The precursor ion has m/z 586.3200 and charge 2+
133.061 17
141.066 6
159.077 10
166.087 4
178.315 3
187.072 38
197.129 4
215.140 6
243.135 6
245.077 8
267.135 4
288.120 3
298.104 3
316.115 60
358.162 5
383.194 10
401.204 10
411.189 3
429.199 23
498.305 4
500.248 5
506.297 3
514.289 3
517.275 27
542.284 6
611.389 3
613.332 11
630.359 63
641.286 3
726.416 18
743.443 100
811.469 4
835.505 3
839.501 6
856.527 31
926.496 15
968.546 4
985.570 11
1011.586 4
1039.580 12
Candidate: ADEIIIRDLN
ID confidence: 99%
Formula: C50H86N14O18; Monoisotopic mass: 1170.6245 Da; Matched intensity: 92%; Cleavages seen: 8 of 9; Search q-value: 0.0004; Organism: Homo sapiens; Termini: one end was not made by the enzyme
Matched peaks:
133.061 → y1
517.275 → y4
630.359 → y5
743.443 → y6
856.527 → y7
985.570 → y8
187.072 → b2
316.115 → b3
429.199 → b4
542.284 → b5
811.469 → b7
926.496 → b8
1039.580 → b9
500.248 → y4-NH3
613.332 → y5-NH3
726.416 → y6-NH3
839.501 → y7-NH3
968.546 → y8-NH3
298.104 → b3-H2O
411.189 → b4-H2O
159.077 → a2
288.120 → a3
401.204 → a4
514.289 → a5
1011.586 → a9
215.140 → internal-EI-CO
243.135 → internal-EI
245.077 → internal-DE
358.162 → internal-DEI
498.305 → internal-IIRD

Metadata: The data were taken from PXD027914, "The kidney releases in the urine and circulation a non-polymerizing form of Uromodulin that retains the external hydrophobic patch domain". The biological material was derived from Homo sapiens. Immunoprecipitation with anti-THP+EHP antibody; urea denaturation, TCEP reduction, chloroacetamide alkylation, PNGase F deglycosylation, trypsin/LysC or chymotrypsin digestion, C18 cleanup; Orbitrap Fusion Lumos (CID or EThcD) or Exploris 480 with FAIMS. Recorded for this sample: method: Orbitrap Fusion Lumos, chymotrypsin digest, EThcD. The digesting enzyme was chymotrypsin. Peptide fragmentation: HCD.